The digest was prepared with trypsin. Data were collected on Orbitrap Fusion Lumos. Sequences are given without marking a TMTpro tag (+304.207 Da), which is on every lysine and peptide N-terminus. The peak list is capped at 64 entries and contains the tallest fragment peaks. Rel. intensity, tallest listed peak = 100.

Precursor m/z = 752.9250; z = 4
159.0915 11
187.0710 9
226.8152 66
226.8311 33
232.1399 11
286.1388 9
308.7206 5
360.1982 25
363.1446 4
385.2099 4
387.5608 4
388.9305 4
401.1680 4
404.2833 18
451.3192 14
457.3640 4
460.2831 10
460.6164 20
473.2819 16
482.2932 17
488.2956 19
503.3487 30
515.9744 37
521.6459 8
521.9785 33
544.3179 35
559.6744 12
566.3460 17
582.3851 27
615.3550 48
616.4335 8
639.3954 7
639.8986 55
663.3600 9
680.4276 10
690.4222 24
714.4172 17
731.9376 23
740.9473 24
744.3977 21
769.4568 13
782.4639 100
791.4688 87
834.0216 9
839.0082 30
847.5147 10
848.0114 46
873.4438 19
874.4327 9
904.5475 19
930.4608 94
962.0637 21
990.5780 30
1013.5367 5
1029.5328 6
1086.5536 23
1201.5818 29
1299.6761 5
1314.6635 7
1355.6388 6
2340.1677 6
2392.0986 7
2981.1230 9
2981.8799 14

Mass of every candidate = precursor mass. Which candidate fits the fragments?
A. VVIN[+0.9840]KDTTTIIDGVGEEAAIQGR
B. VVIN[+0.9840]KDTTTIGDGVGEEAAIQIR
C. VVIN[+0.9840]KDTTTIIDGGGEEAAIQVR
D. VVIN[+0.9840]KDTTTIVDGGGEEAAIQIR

Option A.

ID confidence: 0.99
Annotation:
* 187.0710 = GE internal
* 232.1399 = y2
* 286.1388 = IDG internal
* 360.1982 = y3
* 385.2099 = IDGV internal
* 401.1680 = EEAA internal
* 404.2833 = b1
* 473.2819 = y4
* 503.3487 = b2
* 544.3179 = y5
* 582.3851 = b5(2+)
* 615.3550 = y6
* 616.4335 = b3
* 639.8986 = b6(2+)
* 663.3600 = N[+0.9840]KD internal
* 690.4222 = b7(2+)
* 731.9376 = b8-H2O(2+)
* 740.9473 = b8(2+)
* 744.3977 = y7
* 782.4639 = b9-H2O(2+)
* 791.4688 = b9(2+)
* 839.0082 = b10-H2O(2+)
* 848.0114 = b10(2+)
* 873.4438 = y8
* 904.5475 = b11(2+)
* 930.4608 = y9
* 962.0637 = b12(2+)
* 990.5780 = b13(2+)
* 1029.5328 = y10
* 1086.5536 = y11
* 1201.5818 = y12
* 1314.6635 = y13